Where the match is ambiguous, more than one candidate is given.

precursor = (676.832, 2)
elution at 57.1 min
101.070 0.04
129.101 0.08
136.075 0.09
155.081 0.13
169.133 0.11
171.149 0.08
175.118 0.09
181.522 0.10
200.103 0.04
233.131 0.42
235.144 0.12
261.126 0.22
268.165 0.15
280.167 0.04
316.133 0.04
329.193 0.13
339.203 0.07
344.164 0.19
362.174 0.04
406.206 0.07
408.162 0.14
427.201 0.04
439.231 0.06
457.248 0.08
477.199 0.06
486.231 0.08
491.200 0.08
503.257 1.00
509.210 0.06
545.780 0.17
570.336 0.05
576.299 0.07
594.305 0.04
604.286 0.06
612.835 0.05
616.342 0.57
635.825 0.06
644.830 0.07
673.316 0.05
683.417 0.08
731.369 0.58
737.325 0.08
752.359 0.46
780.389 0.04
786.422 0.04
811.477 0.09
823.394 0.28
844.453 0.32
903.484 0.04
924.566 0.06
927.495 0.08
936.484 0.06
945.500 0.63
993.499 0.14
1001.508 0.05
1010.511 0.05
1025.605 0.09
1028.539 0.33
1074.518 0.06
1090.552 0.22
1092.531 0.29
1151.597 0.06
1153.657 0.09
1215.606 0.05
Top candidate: M[+15.9949]LM[+15.9949]TLDIPGSSR - confident
Bonds covered: 8 of 11; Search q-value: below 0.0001; Source protein: Omega secalin, putative (TGME49_231960, S8EZU9); Taxon: Toxoplasma gondii; Measured neutral mass: 1351.649 Da; Residues whose order the peaks leave open: M1-L2, G9-S11
Annotated peaks:
155.08 int PG
175.12 y1+
233.13 a2+
261.13 b2+
268.17 int IPG
344.16 b3-CH4SO+
362.17 int LM[+15.9949]T
406.21 y4+
408.16 b3+
477.20 int M[+15.9949]TLD
486.23 y5-NH3+
491.20 b4-H2O+
503.26 y5+
509.21 b4+
594.31 y11-H2O++
604.29 b5-H2O+
616.34 y6+
644.83 prec-CH4SO++
731.37 y7+
737.33 b6+
844.45 y8+
927.50 y9-H2O+
945.50 y9+
1028.54 y10-CH4SO+
1074.52 y10-H2O+
1092.53 y10+
Likely co-fragmented peptide: AQQTLQLLQPGR, 2+, precursor 676.89. Ions: b2+ 200.10, y3+ 329.19, y5+ 570.34, y6+ 683.42, y7+ 811.48, y8+ 924.57, y9+ 1025.61

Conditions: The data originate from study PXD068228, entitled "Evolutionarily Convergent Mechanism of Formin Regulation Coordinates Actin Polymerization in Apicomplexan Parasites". Species of origin: Toxoplasma gondii ME49. Sample details: strain: ME49; extract: in-gel tryptic digest. Digested with trypsin. Instrument: Orbitrap Eclipse.